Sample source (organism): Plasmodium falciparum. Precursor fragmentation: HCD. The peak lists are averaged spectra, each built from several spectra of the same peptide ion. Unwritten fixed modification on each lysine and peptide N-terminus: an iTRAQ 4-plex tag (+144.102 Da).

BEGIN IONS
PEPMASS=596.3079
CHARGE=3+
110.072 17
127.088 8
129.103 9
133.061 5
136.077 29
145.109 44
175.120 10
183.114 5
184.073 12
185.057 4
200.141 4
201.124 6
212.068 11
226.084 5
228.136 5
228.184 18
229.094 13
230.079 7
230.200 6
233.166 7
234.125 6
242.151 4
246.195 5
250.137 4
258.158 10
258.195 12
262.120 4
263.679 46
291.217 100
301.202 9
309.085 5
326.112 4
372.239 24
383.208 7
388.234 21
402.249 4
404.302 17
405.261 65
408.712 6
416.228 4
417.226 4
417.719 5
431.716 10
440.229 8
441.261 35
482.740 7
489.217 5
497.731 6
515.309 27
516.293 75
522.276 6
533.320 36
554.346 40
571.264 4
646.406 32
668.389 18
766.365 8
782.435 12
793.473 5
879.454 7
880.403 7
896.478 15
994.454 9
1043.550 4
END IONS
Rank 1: INS(ph)LNNNFIQNK (prob. 99%)
Intensity explained: 65%
Cleavages seen: 9 of 11
Order taken from the database: S3-N5
What each peak is: tag ion (145.109), int(LN-CO) (200.141), int(LN) (228.136), int(NN) (229.094), a1 (230.200), int(NF-CO) (234.125), int(IQ) (242.151), b1 (258.195), int(NF) (262.120), y1 (291.217), b2 (372.239), y2-NH3 (388.234), y2 (405.261), b3-H3PO4 (441.261), y3-H2O (515.309), y3-NH3 (516.293), y3 (533.320), b4-H3PO4 (554.346), y4 (646.406), b5-H3PO4 (668.389), b5 (766.365), b6-H3PO4 (782.435), y5 (793.473), b6 (880.403), b7-H3PO4 (896.478), b7 (994.454), b8-H3PO4 (1043.550)